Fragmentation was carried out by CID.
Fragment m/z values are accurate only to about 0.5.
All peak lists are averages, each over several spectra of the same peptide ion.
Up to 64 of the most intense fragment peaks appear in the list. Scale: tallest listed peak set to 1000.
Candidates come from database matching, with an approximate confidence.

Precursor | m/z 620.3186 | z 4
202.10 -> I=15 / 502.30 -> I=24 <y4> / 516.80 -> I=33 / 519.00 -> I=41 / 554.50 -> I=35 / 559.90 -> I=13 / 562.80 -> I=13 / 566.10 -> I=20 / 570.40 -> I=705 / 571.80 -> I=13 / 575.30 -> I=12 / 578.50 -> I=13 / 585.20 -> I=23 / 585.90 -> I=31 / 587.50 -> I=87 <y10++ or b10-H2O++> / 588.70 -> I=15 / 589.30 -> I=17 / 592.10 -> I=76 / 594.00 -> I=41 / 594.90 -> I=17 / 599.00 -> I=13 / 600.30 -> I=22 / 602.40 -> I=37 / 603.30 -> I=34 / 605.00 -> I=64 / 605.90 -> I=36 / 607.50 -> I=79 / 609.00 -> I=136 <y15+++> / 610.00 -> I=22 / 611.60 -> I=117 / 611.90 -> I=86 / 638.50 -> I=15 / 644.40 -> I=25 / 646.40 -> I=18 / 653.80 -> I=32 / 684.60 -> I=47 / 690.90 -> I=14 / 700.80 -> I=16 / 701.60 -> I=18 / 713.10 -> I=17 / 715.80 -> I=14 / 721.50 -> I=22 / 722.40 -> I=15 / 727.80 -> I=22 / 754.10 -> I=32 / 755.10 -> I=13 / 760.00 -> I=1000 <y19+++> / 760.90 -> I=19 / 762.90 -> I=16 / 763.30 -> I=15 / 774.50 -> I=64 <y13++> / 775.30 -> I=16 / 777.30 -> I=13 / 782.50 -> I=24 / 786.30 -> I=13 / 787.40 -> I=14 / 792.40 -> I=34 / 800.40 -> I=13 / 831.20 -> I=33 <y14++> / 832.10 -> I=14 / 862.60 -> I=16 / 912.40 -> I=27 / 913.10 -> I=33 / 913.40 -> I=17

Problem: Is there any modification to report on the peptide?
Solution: No, there is none to report.

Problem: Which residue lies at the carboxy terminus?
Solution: Arginine, written R.

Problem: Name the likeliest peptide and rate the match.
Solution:
* NSPENLYLFINHPSNVHLVDR	0.99

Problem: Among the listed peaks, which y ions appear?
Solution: y4, y13, y14, y15 and y19.

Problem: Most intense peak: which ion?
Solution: The identity of the m/z 760.00 peak is y19+++: the last 19 residues (PENLYLFINHPSNVHLVDR), charge 3+.

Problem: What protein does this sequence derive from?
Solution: mRNA-decapping enzyme subunit 1 (dcp1, Q9P805), residues 72 to 92.

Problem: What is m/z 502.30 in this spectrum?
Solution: m/z 502.30 is labelled y4, which refers to the last 4 residues (LVDR), charge 1+.